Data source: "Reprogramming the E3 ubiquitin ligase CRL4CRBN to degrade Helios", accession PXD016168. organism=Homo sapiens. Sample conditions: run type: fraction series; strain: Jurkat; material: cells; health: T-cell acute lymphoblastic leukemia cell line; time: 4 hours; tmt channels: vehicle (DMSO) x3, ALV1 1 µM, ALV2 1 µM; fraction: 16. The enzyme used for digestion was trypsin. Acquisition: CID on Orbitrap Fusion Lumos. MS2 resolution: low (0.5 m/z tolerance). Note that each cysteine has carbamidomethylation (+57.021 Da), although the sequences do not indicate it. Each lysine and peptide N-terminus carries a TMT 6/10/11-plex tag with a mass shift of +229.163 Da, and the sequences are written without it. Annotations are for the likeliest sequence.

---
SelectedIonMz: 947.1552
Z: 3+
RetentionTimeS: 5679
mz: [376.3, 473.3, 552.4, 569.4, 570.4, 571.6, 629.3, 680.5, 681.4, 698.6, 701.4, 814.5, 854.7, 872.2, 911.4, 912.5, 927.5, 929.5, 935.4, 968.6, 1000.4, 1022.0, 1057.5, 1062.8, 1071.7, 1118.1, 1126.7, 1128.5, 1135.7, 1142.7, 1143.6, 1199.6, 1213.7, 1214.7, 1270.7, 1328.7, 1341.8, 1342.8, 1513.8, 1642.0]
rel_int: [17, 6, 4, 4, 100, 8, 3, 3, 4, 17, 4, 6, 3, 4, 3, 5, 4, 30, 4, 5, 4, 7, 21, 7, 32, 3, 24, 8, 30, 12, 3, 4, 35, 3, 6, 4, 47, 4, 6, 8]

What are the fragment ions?
- 376.3: y(1) +K
- 473.3: y(2) +P
- 570.4: y(3) +P
- 698.6: y(4) +Q
- 854.7: y(6) +GV
- 968.6: y(7) +N
- 701.4: b(5)
- 814.5: b(6) +L
- 1142.7: b(9) +QEA
- 1213.7: b(10) +A
- 1270.7: b(11) +G
- 1341.8: b(12) +A
- 1513.8: b(14) +GD
- 1642.0: b(16) +GA
- 872.2: b(17)++ +T
- 1022.0: b(20)++ +ENG
- 1135.7: b(22)++ +VQ
- 552.4: y(3)-H2O
- 680.5: y(4)-H2O
- 681.4: y(4)-NH3
- 927.5: b(18)-H2O++
- 1062.8: b(21)-H2O++
- 1126.7: b(22)-H2O++
- 1071.7: b(21)++ or b(8)
- 571.6: y(3) iso1
- 1143.6: b(9) iso1
- 1214.7: b(10) iso1
- 1342.8: b(12) iso1

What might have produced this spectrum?
AAAEELQEAAGAGDGATENGVQPPK
Match probability: 99%